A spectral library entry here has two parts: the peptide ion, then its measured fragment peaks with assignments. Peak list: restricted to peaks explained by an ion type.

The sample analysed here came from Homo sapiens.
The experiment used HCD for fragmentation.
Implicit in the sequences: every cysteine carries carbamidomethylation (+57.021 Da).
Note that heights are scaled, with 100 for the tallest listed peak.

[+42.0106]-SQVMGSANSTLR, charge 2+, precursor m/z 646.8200
BEGIN PEAKS
(175.120,5) = y1
(186.089,2) = internal-AN
(200.140,4) = internal-QV-CO
(228.135,2) = internal-QV
(240.099,100) = b2-H2O
(258.109,51) = b2
(288.205,3) = y2
(329.183,17) = a3
(339.167,4) = b3-H2O
(357.178,97) = b3
(476.284,3) = y4
(488.220,11) = b4
(545.242,8) = b5
(590.332,14) = y5
(661.368,12) = y6
(748.403,16) = y7
(787.407,4) = y8-H2O
(788.397,3) = y8-NH3
(805.419,70) = y8
(936.460,42) = y9
(1035.533,10) = y10
END PEAKS
Chance of being right: 0.99

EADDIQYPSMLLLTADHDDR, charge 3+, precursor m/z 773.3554
BEGIN PEAKS
(173.092,37) = a2
(175.119,66) = y1
(183.076,38) = b2-H2O
(185.091,20) = internal-PS
(187.143,32) = internal-LT-CO
(199.179,6) = internal-LL-CO
(201.086,10) = b2
(201.122,31) = internal-DI-CO
(203.065,8) = internal-DD-CO
(215.138,7) = internal-LT
(227.174,6) = internal-LL
(229.117,19) = internal-DI
(231.061,30) = internal-DD
(233.128,7) = internal-YP-CO
(242.149,11) = internal-IQ
(245.130,5) = internal-ML
(261.121,7) = internal-YP
(264.133,31) = internal-QY-CO
(290.144,49) = y2
(292.127,11) = internal-QY
(298.099,9) = b3-H2O
(302.098,6) = internal-ADD
(316.130,26) = internal-PSM
(344.144,7) = internal-DDI
(357.177,7) = internal-DIQ
(405.171,7) = y3
(413.130,69) = b4-H2O
(415.180,6) = y7²⁺
(429.214,35) = internal-PSML
(431.140,33) = b4
(516.231,18) = a5
(542.229,74) = y4
(542.301,17) = internal-PSMLL
(544.220,8) = b5
(584.802,6) = y10²⁺
(655.382,9) = internal-PSMLLL
(657.253,11) = y5
(728.289,32) = y6
(742.360,29) = y13²⁺
(812.307,6) = y7-NH3
(823.894,19) = y14²⁺
(829.340,100) = y7
(942.428,98) = y8
(1055.506,80) = y9
(1168.586,42) = y10
(1299.643,8) = y11
(1386.660,25) = y12
(1483.707,52) = y13
END PEAKS
Chance of being right: 0.99

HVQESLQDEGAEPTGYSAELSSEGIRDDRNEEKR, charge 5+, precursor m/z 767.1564
BEGIN PEAKS
(302.099,12) = internal-DEG
(303.212,17) = y2
(345.138,2) = internal-QES
(347.184,2) = b3-H2O
(365.193,3) = b3
(373.134,3) = internal-QDE
(411.706,3) = b7²⁺
(416.222,9) = y6²⁺
(432.256,2) = y3
(469.219,3) = b8²⁺
(473.737,25) = y7²⁺
(494.234,10) = b4
(533.739,2) = b9²⁺
(553.249,2) = b10-H2O²⁺
(553.747,3) = b10-NH3²⁺
(562.253,7) = b10²⁺
(563.256,13) = b5-H2O
(581.268,18) = b5
(644.981,3) = y16³⁺
(657.329,3) = y5-H2O
(676.339,16) = b6-H2O
(694.353,20) = b6
(697.672,18) = y18³⁺
(752.027,3) = y19³⁺
(752.357,7) = y19³⁺ isotope
(761.339,3) = b14²⁺
(771.033,18) = y20³⁺
(804.716,14) = y21³⁺
(822.410,23) = b7
(837.065,100) = y22³⁺
(880.080,9) = y23³⁺
(880.411,16) = y23³⁺ isotope
(902.449,3) = y15²⁺
(903.762,3) = y24³⁺
(920.421,2) = b8-NH3
(922.754,11) = y25³⁺
(937.435,20) = b8
(946.458,3) = y7
(965.773,2) = y26³⁺
(1002.482,3) = y17²⁺
(1037.498,3) = y18-NH3²⁺
(1045.995,6) = y18²⁺
(1066.480,9) = b9
(1106.477,2) = b10-NH3
(1123.502,12) = b10
(1147.022,3) = y20-H2O²⁺
(1156.037,3) = y20²⁺
(1194.532,10) = b11
(1198.056,3) = y21-NH3²⁺
(1198.565,9) = y21-NH3²⁺ isotope
(1199.600,3) = y9-H2O
(1206.564,3) = y21²⁺
(1255.091,8) = y22²⁺
(1323.576,12) = b12
END PEAKS
Chance of being right: 0.99

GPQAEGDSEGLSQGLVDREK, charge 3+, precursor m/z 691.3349
BEGIN PEAKS
(127.087,57) = a2
(129.102,44) = y1-H2O
(130.087,16) = y1-NH3
(147.113,28) = y1
(155.082,49) = b2
(201.087,10) = internal-AE
(201.123,10) = internal-LS
(216.098,12) = internal-SQ
(226.118,33) = internal-PQ
(255.145,9) = a3
(258.146,8) = y2-H2O
(274.104,10) = internal-SEG
(283.140,36) = b3
(326.182,12) = a4
(354.177,25) = b4
(432.256,28) = y3
(483.220,11) = b5
(516.279,10) = y9²⁺
(530.258,12) = y4-NH3
(547.283,32) = y4
(601.331,18) = y11²⁺
(646.352,50) = y5
(672.327,10) = y19³⁺
(700.368,9) = y13-H2O²⁺
(709.369,29) = y13²⁺
(759.437,12) = y6
(786.383,11) = y15-H2O²⁺
(795.391,44) = y15²⁺
(816.456,100) = y7
(850.907,20) = y16-H2O²⁺
(859.911,47) = y16²⁺
(895.431,60) = y17²⁺
(911.342,12) = b10-NH3
(928.365,9) = b10
(944.518,25) = y8
(950.458,11) = y18-H2O²⁺
(950.950,17) = y18-NH3²⁺
(959.460,12) = y18²⁺
(1014.519,20) = y9-NH3
(1031.546,94) = y9
(1144.635,12) = y10
(1201.649,43) = y11
(1330.692,14) = y12
(1417.719,18) = y13
(1589.774,11) = y15
END PEAKS
Chance of being right: 0.99

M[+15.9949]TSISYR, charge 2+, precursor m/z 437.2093
BEGIN PEAKS
(136.076,3) = Y immonium
(175.119,19) = y1
(221.094,9) = a2
(231.079,3) = b2-H2O
(249.090,23) = b2
(251.101,3) = internal-SY
(321.154,5) = y2-NH3
(338.181,15) = y2
(354.689,7) = y6-H2O²⁺
(408.184,7) = y3-NH3
(425.213,100) = y3
(428.205,8) = precursor-H2O²⁺
(428.698,4) = precursor-NH3²⁺
(538.296,51) = y4
(625.329,97) = y5
(726.376,29) = y6
END PEAKS
Chance of being right: 0.99